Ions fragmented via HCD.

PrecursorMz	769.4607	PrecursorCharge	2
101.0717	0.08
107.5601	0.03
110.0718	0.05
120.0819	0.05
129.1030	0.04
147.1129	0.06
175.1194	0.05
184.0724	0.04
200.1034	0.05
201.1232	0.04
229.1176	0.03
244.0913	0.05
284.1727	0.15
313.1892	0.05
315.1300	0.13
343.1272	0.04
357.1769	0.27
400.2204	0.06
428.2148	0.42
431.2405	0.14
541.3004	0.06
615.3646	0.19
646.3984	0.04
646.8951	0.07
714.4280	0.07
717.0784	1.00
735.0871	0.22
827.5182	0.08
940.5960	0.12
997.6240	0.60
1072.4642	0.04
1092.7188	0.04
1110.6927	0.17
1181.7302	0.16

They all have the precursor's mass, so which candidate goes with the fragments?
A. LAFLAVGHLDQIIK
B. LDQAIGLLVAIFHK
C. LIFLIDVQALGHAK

Chosen: B (LDQAIGLLVAIFHK). The b and y ions that match come to 1 for A, 14 for B and 1 for C.

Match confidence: confident, 99%
Peak assignments:
147.1129,y1
284.1727,y2
431.2405,y3
615.3646,y5
714.4280,y6
827.5182,y7
940.5960,y8
997.6240,y9
1110.6927,y10
1181.7302,y11
229.1176,b2
357.1769,b3
428.2148,b4
541.3004,b5
129.1030,y1-H2O
646.8951,y12-NH3++
201.1232,a2
400.2204,a4
200.1034,internal-QA
244.0913,internal-DQ
313.1892,internal-QAI
315.1300,internal-DQA
101.0717,imm Q
110.0718,imm H
120.0819,imm F